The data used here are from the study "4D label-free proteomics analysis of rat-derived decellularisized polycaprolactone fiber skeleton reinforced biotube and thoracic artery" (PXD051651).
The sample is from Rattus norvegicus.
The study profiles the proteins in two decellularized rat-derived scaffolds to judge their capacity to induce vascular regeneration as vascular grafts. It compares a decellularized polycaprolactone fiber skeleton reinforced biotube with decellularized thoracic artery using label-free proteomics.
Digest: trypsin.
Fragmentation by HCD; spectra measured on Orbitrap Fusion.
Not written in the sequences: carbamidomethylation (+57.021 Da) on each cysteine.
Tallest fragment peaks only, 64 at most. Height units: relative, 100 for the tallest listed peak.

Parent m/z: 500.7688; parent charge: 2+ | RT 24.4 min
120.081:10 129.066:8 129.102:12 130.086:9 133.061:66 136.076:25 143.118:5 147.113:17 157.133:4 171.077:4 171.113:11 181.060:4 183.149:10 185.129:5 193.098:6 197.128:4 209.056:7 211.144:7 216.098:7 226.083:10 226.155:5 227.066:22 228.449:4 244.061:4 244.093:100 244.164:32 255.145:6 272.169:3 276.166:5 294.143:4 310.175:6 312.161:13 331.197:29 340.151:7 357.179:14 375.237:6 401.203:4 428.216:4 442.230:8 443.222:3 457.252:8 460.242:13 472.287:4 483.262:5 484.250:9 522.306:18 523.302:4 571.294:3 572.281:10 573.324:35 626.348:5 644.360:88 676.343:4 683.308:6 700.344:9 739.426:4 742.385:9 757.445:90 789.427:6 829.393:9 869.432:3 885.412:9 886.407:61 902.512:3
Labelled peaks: 129.102: y1-H2O | 130.086: y1-NH3 | 147.113: y1 | 157.133: internal LA-CO | 185.129: internal LA | 216.098: a2 | 226.083: b2-H2O | 226.155: y2-H2O | 227.066: b2-NH3 | 244.093: b2 | 244.164: y2 | 331.197: y3 | 340.151: b3-NH3 | 357.179: b3 | 401.203: internal ALES | 428.216: b4 | 442.230: y4-H2O | 460.242: y4 | 573.324: y5 | 626.348: y6-H2O | 644.360: y6 | 739.426: y7-H2O | 757.445: y7
Candidate peptides:
1. DQLALESPK (confidence 99%)
Elemental formula: C43H73N11O16; Monoisotopic mass: 999.5237 Da; Precursor mass error: -0.6 ppm; Backbone bonds with an ion: 7 of 8; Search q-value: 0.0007; Protein: Large ribosomal subunit protein eL18 (Rpl18, P12001); Location: 124-132; Species: Rattus norvegicus; Observed mass: 999.523 Da; Specificity: one end was not made by the enzyme; Order not fixed by the main ion series: D1-Q2